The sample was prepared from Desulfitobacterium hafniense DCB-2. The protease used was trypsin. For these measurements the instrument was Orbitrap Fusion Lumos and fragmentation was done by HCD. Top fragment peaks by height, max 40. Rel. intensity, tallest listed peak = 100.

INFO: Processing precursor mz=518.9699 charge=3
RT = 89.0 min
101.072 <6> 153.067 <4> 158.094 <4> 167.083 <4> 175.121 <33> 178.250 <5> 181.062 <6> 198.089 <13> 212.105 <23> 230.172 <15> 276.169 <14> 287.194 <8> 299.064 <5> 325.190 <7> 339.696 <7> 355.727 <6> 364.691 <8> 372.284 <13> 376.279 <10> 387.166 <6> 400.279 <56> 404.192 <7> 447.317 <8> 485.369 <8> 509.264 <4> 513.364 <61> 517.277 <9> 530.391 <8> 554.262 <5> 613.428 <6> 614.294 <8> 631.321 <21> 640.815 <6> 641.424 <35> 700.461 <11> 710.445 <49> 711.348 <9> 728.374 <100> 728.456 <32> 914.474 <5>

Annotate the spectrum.
101.072 (immonium Q) | 158.094 (y1-NH3) | 175.121 (y1) | 212.105 (int. PN) | 230.172 (tag ion) | 287.194 (b1) | 325.190 (int. PNI) | 364.691 (y6++) | 372.284 (a2) | 387.166 (y3-NH3) | 400.279 (b2) | 404.192 (y3) | 485.369 (a3) | 513.364 (b3) | 517.277 (y4) | 554.262 (int. PNIND) | 613.428 (a4) | 614.294 (y5-NH3) | 631.321 (y5) | 641.424 (b4) | 700.461 (a5) | 710.445 (b5-H2O) | 711.348 (y6-NH3) | 728.374 (y6) | 728.456 (b5) | 914.474 (y8)

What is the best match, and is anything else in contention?
[+229.1629]-GLLQSVPNINDR - 99%

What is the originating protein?
Oligopeptide/dipeptide ABC transporter, ATPase subunit (Dhaf_3018, B8FZY0), residues 254 to 265.

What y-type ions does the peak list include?
y1, y3, y4, y5, y6 and y8.